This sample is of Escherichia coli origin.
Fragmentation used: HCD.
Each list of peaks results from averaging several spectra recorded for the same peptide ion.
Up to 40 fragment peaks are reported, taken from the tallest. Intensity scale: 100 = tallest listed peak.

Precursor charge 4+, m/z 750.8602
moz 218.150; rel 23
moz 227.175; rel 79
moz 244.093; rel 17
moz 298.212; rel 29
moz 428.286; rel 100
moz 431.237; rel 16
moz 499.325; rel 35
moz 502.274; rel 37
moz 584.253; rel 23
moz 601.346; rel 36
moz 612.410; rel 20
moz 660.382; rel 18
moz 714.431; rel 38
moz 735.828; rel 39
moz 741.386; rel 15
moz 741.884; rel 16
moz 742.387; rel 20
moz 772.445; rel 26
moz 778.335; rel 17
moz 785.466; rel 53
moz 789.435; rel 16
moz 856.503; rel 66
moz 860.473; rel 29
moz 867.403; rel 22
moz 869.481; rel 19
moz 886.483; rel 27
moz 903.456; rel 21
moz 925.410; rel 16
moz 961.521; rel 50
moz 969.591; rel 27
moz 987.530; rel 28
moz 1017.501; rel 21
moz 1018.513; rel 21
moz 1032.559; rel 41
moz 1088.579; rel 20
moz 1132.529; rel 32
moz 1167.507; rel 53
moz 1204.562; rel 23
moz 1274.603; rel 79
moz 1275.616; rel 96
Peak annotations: 218.150 = y2, 428.286 = y4, 499.325 = y5, 612.410 = y6, 772.445 = y7, 886.483 = y8, 987.530 = y9, 1088.579 = y10, 867.403 = b8, 1167.507 = b11, 584.253 = b11++
Call: GANFDKYAGQDIVSNASC[+71.0371]TTNC[+57.0215]LAPLAK
Conf.: good
Other candidates: none
Elemental formula: C127H202N36O44S2
Calculated mass: 2999.4117 Da
Bond coverage: 10 of 27
Order taken from the database: G1-A8, G9-D11, I12-C18, P25-L26, A27-K28